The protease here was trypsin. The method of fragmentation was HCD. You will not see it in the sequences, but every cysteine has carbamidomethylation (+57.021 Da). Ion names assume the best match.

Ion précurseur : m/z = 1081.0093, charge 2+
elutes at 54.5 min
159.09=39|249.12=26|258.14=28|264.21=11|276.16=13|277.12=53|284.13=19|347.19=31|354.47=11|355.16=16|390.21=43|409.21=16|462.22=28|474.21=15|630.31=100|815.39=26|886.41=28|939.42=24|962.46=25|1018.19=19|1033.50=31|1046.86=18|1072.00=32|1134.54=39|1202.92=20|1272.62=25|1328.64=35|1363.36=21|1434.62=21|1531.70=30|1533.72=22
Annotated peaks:
* 159.09 = imm W
* 249.12 = a2
* 258.14 = y2-H2O
* 276.16 = y2
* 277.12 = b2
* 284.13 = int PAD
* 347.19 = y3
* 355.16 = int PADA
* 390.21 = b3
* 462.22 = y4
* 630.31 = y6
* 815.39 = y8
* 886.41 = y16++
* 962.46 = y9
* 1033.50 = y10
* 1072.00 = p-H2O++
* 1134.54 = y11
* 1328.64 = y13
* 1531.70 = b13
Leading candidate: EFLWQEGHTAFANPADAEK (0.99)
Chemical formula: C98H137N25O31
Theoretical neutral mass: 2159.9912 Da
Mass error: +5.9 ppm
Share of listed intensity explained: 74%
Bonds covered: 11 of 18
Neutral mass: 2160.004 Da
Stretches of unproven order: E1-F2, W4-E6, G7-H8, A12-N13, P14-A15, E18-K19